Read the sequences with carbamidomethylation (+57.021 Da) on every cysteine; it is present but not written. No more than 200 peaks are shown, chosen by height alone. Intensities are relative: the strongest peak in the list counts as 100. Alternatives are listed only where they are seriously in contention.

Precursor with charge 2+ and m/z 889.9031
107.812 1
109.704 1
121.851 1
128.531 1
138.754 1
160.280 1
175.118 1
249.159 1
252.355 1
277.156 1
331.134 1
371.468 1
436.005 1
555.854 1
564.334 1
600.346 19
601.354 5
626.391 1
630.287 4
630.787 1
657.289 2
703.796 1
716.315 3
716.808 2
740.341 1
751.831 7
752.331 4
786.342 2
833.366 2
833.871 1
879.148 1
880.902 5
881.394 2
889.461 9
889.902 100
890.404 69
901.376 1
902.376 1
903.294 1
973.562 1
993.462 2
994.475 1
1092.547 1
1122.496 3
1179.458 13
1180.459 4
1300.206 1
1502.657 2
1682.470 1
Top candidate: LYAGDHEDYDPQTVR (confident)
PTMs: none
Molecular formula: C77H111N21O28
Theoretical neutral mass: 1777.7907 Da
Error: +0.5 ppm
Intensity explained: 88%
Neutral mass: 1777.792 Da
Residues the ladder does not order: G4-D5, Y9-D10, P11-V14
Peak identities: 175.118 is y1; 249.159 is a2; 277.156 is b2; 600.346 is y5; 601.354 is y5 isotope; 630.287 is y10 2+; 630.787 is y10 2+ isotope; 657.289 is b6; 716.315 is y12 2+; 751.831 is y13 2+; 752.331 is y13 2+ isotope; 786.342 is b7; 833.366 is y14 2+; 833.871 is y14 2+ isotope; 880.902 is precursor-H2O 2+; 889.902 is precursor 2+; 890.404 is precursor 2+ isotope; 901.376 is b8; 902.376 is b8 isotope; 993.462 is y8; 1122.496 is y9; 1179.458 is b10; 1180.459 is b10 isotope; 1502.657 is y13

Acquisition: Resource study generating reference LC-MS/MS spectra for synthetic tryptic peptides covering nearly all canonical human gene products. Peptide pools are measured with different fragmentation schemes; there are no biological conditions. The fragments were produced by HCD. No biological sample was used; the peptides were synthesised.